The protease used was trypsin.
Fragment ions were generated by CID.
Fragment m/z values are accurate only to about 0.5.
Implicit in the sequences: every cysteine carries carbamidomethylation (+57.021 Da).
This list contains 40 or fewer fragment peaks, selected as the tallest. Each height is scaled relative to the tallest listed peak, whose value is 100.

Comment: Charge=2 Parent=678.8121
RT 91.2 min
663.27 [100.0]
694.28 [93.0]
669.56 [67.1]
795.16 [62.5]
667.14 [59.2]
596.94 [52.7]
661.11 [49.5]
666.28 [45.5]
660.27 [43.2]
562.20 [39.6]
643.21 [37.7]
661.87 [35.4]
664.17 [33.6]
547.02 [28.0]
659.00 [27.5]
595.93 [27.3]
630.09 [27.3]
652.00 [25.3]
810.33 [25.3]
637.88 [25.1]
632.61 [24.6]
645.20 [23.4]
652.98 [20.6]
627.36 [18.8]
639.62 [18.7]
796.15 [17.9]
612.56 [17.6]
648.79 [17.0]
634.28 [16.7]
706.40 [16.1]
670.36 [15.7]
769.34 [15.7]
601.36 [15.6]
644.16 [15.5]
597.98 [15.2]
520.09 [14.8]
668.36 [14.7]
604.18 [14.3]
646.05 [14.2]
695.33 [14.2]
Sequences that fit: none found
Observed mass: 1355.610 Da